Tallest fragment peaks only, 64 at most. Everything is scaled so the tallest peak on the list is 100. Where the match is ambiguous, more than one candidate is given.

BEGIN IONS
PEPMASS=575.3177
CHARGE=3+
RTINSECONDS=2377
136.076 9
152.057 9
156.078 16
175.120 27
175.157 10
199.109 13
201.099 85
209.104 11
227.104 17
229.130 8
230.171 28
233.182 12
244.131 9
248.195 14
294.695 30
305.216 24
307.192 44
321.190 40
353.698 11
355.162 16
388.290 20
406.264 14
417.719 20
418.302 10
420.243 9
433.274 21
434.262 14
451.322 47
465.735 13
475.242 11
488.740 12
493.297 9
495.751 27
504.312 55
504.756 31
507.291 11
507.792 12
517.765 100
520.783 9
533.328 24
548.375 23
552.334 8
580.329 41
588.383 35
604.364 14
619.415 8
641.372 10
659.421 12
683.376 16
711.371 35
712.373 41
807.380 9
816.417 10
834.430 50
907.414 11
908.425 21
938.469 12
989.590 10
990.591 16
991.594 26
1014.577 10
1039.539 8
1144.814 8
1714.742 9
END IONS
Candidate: [TMTpro]-TSSMPEQAHK[TMTpro], high, 99%
Elemental formula: C61[13C]14H124N16[15N]4O23S
Theoretical neutral mass: 1722.9220 Da
Share of listed intensity explained: 22%
Cleavages seen: 7 of 9
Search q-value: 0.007
Protein match: Lon protease homolog 2, peroxisomal (Lonp2, Q9DBN5)
Protein positions: 279-288
Protein's organism: Mus musculus
Neutral mass: 1722.931 Da
Residues whose order the peaks leave open: P5-Q7
Peak annotations: 294.695 (y2^2+), 305.216 (cleaved tag), 406.264 (b1), 451.322 (y1), 493.297 (b2), 507.291 (y6^2+), 507.792 (y6^2+ isotope), 552.334 (a3), 580.329 (b3), 588.383 (y2), 659.421 (y3), 683.376 (a4), 711.371 (b4)

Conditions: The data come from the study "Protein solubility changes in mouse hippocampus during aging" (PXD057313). Biological source: Mus musculus. Recorded for this sample: run type: fraction series; material: hippocampus; fraction: 40. Protease used: trypsin. The fragmentation method was HCD, and the measurements were made on Orbitrap Exploris 480.